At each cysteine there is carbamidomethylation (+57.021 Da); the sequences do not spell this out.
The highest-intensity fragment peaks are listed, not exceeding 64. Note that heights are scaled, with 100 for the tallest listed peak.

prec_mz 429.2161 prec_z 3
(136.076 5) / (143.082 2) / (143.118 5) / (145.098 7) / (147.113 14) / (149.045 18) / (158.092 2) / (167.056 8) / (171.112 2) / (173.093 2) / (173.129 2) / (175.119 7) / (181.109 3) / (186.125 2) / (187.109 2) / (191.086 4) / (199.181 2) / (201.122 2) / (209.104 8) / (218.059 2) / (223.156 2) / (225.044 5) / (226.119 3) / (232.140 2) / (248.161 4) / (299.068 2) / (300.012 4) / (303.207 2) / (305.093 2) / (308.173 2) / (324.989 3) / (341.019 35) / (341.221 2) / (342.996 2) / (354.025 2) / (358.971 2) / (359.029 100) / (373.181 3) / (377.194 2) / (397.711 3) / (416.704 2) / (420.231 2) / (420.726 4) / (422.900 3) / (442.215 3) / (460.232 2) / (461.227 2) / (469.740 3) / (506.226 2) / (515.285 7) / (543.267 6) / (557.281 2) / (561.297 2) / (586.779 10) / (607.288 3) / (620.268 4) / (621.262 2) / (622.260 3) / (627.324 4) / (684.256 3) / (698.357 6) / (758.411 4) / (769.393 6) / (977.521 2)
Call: LSGCVAHREEK, probability 90%
Mods: only the fixed ones
Mass error: +1.6 ppm
Intensity explained: 13%
Backbone bonds with an ion: 6 of 10
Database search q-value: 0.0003
Stretches of unproven order: G3-V5, R8-E10
Fragment assignments: 147.113 -> y1, 173.129 -> a2, 201.122 -> b2, 543.267 -> y9 2+, 561.297 -> y4, 586.779 -> y10 2+, 698.357 -> y5, 769.393 -> y6

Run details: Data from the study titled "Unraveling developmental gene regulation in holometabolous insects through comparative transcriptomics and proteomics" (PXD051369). Derived from Bombyx mori. Conditions of this sample: material: whole animal; time: pupa, day 3 post-pupation; stage: pupa. Protein digestion was performed with trypsin. Measured on Orbitrap Exploris 480 (HCD).